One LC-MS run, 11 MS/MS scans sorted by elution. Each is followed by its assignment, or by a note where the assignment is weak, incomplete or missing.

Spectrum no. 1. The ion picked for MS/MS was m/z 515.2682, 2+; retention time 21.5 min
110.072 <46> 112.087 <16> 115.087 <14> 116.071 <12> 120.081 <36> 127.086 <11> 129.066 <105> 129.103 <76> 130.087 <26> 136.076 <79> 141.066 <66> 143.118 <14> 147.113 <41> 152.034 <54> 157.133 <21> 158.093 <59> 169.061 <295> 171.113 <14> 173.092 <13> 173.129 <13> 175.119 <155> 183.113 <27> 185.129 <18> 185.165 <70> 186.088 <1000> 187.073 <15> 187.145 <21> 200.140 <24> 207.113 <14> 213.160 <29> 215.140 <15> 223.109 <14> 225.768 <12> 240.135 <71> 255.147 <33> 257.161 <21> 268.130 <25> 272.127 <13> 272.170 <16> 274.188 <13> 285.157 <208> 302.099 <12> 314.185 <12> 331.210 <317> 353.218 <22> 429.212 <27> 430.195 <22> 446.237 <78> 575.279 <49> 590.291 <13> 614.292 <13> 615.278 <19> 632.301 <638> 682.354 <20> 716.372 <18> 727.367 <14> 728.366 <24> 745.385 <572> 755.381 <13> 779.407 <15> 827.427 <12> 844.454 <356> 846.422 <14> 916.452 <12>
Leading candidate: GQVLGEDGVR
Confidence: weak
Lower-ranked matches: GQVIGEDGVR - weak
Mass alone cannot separate the I and L versions.
Marked peaks (top candidate):
mz,ion
186.09,b2
632.30,y6
745.39,y7
844.45,y8
331.21,y3
169.06,b2-NH3
285.16,b3
175.12,y1
446.24,y4
185.17,int(VL-CO)
158.09,a2
575.28,y5
213.16,int(VL)
429.21,y4-NH3
268.13,b3-NH3
728.37,y7-NH3
257.16,a3
615.28,y6-NH3
112.09,immonium R-NH3
187.07,int(GE)
171.11,int(LG)
143.12,int(LG-CO)
272.13,int(DGV)
614.29,y6-H2O
274.19,y2
302.10,int(GED)
827.43,y8-NH3
314.19,y3-NH3

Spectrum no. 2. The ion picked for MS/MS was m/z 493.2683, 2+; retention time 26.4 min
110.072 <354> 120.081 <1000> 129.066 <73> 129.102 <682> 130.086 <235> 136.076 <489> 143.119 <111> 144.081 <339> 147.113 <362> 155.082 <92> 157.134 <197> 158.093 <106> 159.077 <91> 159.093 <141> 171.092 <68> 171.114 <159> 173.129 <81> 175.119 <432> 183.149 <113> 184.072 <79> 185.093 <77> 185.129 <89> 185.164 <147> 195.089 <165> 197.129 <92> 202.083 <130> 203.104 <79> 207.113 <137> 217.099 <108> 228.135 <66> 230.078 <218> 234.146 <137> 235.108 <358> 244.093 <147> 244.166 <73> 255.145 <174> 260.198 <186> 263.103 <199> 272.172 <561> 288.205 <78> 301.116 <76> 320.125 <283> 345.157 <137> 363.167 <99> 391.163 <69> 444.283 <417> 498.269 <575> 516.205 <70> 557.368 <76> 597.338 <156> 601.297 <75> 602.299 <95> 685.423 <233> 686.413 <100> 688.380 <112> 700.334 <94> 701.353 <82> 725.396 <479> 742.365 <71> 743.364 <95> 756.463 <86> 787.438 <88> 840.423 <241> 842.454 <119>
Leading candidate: NDAGALPLSK
Confidence: very strong
Marked peaks:
mz,ion
129.10,y1-H2O
444.28,y4
147.11,y1
130.09,y1-NH3
685.42,y7
230.08,b2
234.15,y2
202.08,a2
756.46,y8
557.37,y5
301.12,b3

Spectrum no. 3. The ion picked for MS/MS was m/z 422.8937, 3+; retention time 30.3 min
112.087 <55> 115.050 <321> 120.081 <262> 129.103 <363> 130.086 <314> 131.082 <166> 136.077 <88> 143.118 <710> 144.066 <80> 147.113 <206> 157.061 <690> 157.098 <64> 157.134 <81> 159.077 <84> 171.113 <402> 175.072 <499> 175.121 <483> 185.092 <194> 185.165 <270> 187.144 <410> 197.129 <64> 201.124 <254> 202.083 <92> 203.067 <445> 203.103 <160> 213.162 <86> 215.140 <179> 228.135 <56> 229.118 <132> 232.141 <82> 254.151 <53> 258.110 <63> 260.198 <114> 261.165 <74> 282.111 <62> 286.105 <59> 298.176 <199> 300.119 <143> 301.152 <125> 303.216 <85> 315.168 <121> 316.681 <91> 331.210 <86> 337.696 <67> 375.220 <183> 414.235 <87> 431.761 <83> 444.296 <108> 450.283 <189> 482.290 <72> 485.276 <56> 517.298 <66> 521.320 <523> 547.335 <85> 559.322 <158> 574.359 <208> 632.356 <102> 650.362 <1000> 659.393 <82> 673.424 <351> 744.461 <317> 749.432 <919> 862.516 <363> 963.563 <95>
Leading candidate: SDTTLVEAFKR
Confidence: very strong
Marked peaks:
mz,ion
650.36,y5
749.43,y6
521.32,y4
175.07,a2
175.12,y1
203.07,b2
187.14,int(TL-CO)
862.52,y7
185.17,int(LV-CO)
120.08,immonium F
201.12,int(VE-CO)
185.09,int(TT-H2O)
450.28,y3
375.22,y6^2
215.14,int(TL)
203.10,int(TT)
229.12,int(VE)
632.36,y5-H2O
963.56,y8
316.68,y5-H2O^2
213.16,int(LV)
303.22,y2
431.76,y7^2
261.17,y4^2
482.29,y8^2
197.13,int(TL-H2O)
286.11,b3-H2O
112.09,immonium R-NH3

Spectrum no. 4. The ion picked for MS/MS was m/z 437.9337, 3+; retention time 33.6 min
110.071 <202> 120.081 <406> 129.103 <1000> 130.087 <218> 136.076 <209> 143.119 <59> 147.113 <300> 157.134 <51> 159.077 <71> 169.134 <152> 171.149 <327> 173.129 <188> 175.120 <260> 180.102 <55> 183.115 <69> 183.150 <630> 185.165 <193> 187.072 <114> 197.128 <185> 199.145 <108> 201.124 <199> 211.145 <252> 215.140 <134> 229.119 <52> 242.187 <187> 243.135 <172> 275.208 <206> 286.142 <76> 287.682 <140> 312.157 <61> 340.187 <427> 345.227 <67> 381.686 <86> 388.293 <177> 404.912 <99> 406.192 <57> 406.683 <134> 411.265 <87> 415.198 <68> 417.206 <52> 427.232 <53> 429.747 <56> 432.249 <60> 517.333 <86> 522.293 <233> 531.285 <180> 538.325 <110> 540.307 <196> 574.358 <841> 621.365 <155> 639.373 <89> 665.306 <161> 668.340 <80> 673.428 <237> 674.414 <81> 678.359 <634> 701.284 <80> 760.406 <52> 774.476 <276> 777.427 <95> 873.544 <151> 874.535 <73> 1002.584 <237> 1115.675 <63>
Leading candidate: VPIEVTVGELKK
Confidence: very strong
Marked peaks:
mz,ion
129.10,y1-H2O
574.36,y5
340.19,int(PIE)
147.11,y1
774.48,y7
673.43,y6
1002.58,y9
130.09,y1-NH3
275.21,y2
540.31,int(PIEVT)
197.13,b2
388.29,y3
621.37,b6-H2O
169.13,a2
873.54,y8
287.68,y5^2
538.33,b5
404.91,y11^3
639.37,b6
517.33,y4
286.14,int(VGE)
1115.68,y10

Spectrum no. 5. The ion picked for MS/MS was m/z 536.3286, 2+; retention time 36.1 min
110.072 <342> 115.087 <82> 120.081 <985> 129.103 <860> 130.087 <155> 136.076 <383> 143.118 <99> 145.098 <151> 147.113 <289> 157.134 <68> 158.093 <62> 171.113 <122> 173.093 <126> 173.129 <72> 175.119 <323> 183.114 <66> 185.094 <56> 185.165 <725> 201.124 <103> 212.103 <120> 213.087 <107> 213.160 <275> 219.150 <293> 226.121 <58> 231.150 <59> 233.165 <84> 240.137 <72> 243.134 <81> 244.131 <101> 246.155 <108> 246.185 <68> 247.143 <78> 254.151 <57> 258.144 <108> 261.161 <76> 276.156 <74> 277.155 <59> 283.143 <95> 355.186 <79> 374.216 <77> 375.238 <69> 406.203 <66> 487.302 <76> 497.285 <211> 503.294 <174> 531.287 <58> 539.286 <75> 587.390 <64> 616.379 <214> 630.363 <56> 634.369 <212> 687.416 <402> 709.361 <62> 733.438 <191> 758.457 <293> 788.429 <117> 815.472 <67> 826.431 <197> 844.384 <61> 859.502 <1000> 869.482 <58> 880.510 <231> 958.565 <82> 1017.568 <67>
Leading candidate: LVTAAIQSLR
Confidence: very strong
Marked peaks:
mz,ion
859.50,y8
185.17,a2
687.42,y6
175.12,y1
758.46,y7
213.16,b2
880.51,b9-NH3
616.38,y5
503.29,y4
244.13,int(TAA)
958.57,y9
375.24,y3
158.09,y1-NH3
226.12,int(TAA-H2O)

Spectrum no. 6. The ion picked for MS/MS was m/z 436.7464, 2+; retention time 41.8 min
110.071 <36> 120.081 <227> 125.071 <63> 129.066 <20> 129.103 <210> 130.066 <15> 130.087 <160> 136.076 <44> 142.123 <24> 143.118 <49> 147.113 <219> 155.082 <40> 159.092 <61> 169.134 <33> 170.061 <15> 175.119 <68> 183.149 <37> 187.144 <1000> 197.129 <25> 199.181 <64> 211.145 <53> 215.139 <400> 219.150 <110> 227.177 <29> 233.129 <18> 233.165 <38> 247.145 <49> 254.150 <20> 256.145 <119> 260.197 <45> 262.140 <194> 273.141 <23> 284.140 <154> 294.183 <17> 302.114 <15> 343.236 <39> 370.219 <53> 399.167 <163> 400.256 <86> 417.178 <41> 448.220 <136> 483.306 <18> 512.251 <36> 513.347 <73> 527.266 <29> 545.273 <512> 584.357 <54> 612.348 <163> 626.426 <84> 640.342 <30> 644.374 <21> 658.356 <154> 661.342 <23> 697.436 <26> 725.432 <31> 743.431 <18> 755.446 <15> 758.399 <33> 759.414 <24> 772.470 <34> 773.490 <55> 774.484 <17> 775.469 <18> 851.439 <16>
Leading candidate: TLIPWDK
Confidence: strong
Marked peaks:
mz,ion
187.14,a2
545.27,y4
215.14,b2
147.11,y1
129.10,y1-H2O
262.14,y2
399.17,int(PWD)
130.09,y1-NH3
284.14,int(PW)
658.36,y5
448.22,y3
256.15,int(PW-CO)
199.18,int(LI-CO)
159.09,immonium W
211.15,int(IP)
183.15,int(IP-CO)
512.25,int(IPWD)
640.34,y5-H2O
527.27,y4-H2O
227.18,int(LI)
197.13,b2-H2O
273.14,y4^2
302.11,int(WD)

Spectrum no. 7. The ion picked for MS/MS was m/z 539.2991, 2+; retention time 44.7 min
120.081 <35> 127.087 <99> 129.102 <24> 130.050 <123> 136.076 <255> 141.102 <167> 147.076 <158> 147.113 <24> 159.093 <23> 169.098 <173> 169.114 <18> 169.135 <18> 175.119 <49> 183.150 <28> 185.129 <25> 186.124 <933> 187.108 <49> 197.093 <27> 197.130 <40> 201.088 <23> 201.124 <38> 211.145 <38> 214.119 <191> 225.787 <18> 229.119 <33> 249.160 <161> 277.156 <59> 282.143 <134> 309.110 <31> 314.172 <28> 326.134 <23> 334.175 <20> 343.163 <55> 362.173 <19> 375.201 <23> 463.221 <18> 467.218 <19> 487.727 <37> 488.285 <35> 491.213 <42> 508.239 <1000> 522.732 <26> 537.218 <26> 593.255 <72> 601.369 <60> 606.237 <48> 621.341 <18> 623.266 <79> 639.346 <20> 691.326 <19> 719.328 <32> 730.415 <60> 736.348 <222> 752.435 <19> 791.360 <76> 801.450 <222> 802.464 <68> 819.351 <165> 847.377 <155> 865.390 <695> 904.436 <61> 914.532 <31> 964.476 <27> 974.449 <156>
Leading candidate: YLAELLAER
Confidence: strong
Marked peaks:
mz,ion
136.08,immonium Y
801.45,y7
249.16,a2
601.37,y5
730.42,y6
277.16,b2
175.12,y1
488.29,y4
914.53,y8
375.20,y3

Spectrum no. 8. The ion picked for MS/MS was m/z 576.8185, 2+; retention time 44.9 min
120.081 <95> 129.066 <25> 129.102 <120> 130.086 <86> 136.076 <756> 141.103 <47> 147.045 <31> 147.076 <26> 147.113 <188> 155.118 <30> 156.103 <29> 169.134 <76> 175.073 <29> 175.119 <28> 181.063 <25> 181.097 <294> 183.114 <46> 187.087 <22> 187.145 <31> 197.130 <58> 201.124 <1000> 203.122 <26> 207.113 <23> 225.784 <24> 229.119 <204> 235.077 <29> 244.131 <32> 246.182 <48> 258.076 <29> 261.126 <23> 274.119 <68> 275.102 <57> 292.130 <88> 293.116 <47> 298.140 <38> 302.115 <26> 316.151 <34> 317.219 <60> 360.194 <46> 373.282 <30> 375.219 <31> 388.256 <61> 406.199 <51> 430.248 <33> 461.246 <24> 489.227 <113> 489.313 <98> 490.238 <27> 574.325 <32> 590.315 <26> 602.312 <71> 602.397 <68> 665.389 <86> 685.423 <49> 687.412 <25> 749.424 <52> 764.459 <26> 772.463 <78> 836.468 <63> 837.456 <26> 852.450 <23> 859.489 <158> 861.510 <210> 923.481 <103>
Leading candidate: YQPVYELLK
Confidence: very strong
Marked peaks:
mz,ion
136.08,immonium Y
861.51,y7
147.11,y1
129.10,y1-H2O
292.13,b2
665.39,y5
130.09,y1-NH3
274.12,b2-H2O
275.10,b2-NH3
406.20,int(YEL)
360.19,int(PVY)
373.28,y3
764.46,y6

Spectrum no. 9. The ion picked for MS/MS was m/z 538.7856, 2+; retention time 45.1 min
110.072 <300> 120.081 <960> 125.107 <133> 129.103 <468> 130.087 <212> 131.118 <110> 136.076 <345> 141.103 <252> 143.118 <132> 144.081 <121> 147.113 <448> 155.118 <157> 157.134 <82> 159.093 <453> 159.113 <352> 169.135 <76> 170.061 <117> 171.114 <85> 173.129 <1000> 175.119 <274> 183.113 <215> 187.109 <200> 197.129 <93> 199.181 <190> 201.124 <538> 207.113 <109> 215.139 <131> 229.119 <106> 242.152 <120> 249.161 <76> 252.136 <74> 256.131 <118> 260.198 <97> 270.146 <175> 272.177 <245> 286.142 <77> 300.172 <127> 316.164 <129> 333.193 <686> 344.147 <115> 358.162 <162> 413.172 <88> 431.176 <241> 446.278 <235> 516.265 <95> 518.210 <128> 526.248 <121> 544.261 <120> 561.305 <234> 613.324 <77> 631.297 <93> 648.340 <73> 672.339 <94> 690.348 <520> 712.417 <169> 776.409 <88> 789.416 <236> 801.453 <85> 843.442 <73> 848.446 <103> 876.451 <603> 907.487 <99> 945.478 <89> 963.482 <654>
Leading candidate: LSSVEDLWK
Confidence: very strong
Marked peaks:
mz,ion
173.13,a2
333.19,y2
963.48,y8
876.45,y7
201.12,b2
690.35,y5
129.10,y1-H2O
159.09,immonium W
147.11,y1
159.11,int(SV-CO)
272.18,int(LW-CO)
431.18,int(SVED)
789.42,y6
446.28,y3
561.31,y4
183.11,b2-H2O
130.09,y1-NH3
187.11,int(SV)
270.15,b3-H2O
358.16,int(EDL)
316.16,y2-NH3
300.17,int(LW)
344.15,int(VED)
229.12,int(VE)
516.27,b5
672.34,y5-H2O
631.30,b6
945.48,y8-H2O

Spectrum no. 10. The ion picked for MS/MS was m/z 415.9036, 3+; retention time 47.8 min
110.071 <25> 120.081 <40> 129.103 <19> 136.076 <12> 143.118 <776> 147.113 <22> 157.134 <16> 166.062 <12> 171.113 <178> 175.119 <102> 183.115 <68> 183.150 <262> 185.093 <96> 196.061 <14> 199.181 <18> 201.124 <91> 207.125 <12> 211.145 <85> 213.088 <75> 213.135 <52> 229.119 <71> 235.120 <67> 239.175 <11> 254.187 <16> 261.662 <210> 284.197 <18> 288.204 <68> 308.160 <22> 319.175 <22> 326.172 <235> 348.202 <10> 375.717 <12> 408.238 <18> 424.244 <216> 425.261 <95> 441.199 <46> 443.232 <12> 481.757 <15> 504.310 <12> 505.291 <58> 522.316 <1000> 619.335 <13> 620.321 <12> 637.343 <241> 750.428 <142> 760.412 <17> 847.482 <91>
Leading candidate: GLLDPLDPHLR
Confidence: very strong
Marked peaks:
mz,ion
522.32,y4
143.12,a2
183.15,int(PL-CO)
637.34,y5
326.17,int(LDP)
424.24,y7^2
261.66,y4^2
171.11,b2
750.43,y6
175.12,y1
185.09,int(DP-CO)
425.26,y3
201.12,int(LD-CO)
847.48,y7
211.15,int(PL)
213.09,int(DP)
229.12,int(LD)
288.20,y2
235.12,int(PH)
505.29,y4-NH3
213.14,y3^2
441.20,int(DPLD)
110.07,immonium H
319.18,y5^2
408.24,y3-NH3
284.20,b3
481.76,y8^2
619.34,y5-H2O
620.32,y5-NH3
375.72,y6^2
207.13,int(PH-CO)
348.20,int(PHL)

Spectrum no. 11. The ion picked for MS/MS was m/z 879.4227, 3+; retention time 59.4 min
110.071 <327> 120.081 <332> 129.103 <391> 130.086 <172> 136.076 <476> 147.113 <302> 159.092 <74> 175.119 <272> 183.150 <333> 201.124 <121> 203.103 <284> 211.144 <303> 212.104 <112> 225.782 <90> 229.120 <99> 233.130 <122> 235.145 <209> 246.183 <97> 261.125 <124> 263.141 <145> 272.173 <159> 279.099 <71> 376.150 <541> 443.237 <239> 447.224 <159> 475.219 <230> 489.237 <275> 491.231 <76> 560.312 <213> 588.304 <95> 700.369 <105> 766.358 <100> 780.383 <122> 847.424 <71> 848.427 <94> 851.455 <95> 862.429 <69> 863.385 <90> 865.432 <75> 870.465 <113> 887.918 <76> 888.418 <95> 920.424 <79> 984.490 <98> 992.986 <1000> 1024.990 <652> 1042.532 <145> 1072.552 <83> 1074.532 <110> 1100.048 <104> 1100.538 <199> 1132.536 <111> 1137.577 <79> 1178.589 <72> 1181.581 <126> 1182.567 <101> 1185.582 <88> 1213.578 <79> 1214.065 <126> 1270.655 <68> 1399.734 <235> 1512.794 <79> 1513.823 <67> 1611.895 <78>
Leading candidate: LPYDVPLIQFSSWM[Oxidation]GGDRDGNPR
Confidence: strong
Marked peaks:
mz,ion
992.99,y18-CH4SO^2
1024.99,y18^2
376.15,int(PYD)
136.08,immonium Y
183.15,a2
120.08,immonium F
211.14,b2
489.24,b4
175.12,y1
443.24,y4
475.22,int(PYDV)
560.31,a5
272.17,y2
1074.53,y19^2
588.30,b5
863.39,y15^2
1213.58,y21^2
159.09,immonium W

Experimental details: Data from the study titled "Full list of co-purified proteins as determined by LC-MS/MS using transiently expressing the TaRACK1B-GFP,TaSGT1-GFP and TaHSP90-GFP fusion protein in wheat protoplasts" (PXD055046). Organism of origin: Triticum aestivum. GFP-tagged wheat proteins TaRACK1B, TaSGT1 and TaHSP90 were transiently expressed in wheat protoplasts and immunoprecipitated to identify their co-purifying interacting proteins by LC-MS/MS. Each run holds the pull-down of one bait protein. Experimental condition: material: protoplasts; genotype: transient expression of TaSGT1-GFP; treatment: bait TaSGT1-GFP; time: 16 h after transfection; extract: immunoprecipitation eluate. Cleavage enzyme: trypsin. These are HCD spectra.